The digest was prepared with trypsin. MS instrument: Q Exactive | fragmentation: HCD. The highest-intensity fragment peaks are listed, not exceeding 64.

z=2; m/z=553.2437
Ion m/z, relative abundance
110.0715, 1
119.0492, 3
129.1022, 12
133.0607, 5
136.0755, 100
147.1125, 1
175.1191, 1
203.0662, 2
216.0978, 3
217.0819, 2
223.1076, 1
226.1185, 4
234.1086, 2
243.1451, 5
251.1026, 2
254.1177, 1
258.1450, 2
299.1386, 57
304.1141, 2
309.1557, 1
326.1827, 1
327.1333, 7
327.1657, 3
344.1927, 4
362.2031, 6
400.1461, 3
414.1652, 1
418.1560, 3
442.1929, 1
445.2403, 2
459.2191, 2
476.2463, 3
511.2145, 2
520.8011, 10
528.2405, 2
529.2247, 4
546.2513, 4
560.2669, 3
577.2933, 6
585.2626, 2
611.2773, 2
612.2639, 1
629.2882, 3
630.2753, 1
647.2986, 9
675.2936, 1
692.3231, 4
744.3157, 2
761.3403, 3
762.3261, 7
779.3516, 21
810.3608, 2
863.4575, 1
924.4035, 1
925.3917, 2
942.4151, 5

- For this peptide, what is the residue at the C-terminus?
  Asparagine (N).

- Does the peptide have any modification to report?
  Negative.

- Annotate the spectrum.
  y1 +N	133.0607
y2 +T	234.1086
y3 +K	362.2031
y4 +N	476.2463
y5 +T	577.2933
y6 +D	692.3231
y7 +S	779.3516
y8 +Y	942.4151
b2 +YY	327.1333
b3 +S	414.1652
y2-H2O	216.0978
y2-NH3	217.0819
y3-H2O	344.1927
y4-NH3	459.2191
y5-NH3	560.2669
y6-NH3	675.2936
y7-H2O	761.3403
y7-NH3	762.3261
y8-H2O	924.4035
y8-NH3	925.3917
a2	299.1386
internal-SD	203.0662
internal-YS-CO	223.1076
internal-NK	243.1451
internal-YS	251.1026
internal-SDT	304.1141
internal-SDTN	418.1560
internal-TNKT	445.2403
immonium Y	136.0755

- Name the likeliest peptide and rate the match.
  * YYSDTNKTN (confidence 99%)